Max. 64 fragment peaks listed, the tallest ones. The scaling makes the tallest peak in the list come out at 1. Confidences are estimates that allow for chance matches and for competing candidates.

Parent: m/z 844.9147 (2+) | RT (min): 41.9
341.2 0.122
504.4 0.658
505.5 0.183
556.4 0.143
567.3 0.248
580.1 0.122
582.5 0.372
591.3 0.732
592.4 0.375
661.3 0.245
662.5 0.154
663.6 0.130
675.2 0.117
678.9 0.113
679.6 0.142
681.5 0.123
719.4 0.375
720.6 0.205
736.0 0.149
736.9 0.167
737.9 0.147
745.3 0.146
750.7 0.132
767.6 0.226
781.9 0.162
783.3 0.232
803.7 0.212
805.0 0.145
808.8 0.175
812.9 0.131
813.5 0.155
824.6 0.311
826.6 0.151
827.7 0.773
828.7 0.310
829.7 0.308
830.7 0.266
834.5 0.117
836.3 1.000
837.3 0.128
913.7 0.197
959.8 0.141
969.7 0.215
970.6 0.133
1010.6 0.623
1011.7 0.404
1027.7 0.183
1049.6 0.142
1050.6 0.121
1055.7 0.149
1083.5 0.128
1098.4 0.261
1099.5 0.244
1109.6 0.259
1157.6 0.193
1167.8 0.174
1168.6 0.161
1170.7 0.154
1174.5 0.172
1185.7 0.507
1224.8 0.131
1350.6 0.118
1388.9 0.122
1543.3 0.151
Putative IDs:
1. SLTYDVYQQSPM(ox)LK [almost certain]
Mods: oxidation on M12; Precursor error: +1.3 ppm; Explained intensity: 41%; Bonds covered: 7 of 13; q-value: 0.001; From protein: Polycomb protein Su(z)12 (Su(z)12, Q9NJG9); Protein positions: 309-322; Protein's organism: Drosophila melanogaster; Specificity: one end was not made by the enzyme
Identified fragments:
y(4) 504.4
y(5) 591.3
y(6) 719.4
y(8) 1010.6
y(9) 1109.6
y(10) 1224.8
y(12)^2 745.3
b(5) 580.1
b(6) 679.6
b(10) 1185.7
b(6)-H2O 661.3
b(7)-H2O 824.6
precursor-H2O^2 836.3
y(4) isotope 505.5
y(5) isotope 592.4
y(8) isotope 1011.7

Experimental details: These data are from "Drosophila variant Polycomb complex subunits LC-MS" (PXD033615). Sample origin: Drosophila melanogaster. Experimental condition: material: embryo nuclear extract; time: 12 to 24 h embryos; treatment: bait Jarid2; genotype: BioTAP-tagged transgenic line; method: BioTAP-XL affinity purification. Proteins were proteolysed with trypsin. Peptide fragmentation: CID. MS2 resolution: low (0.5 m/z tolerance).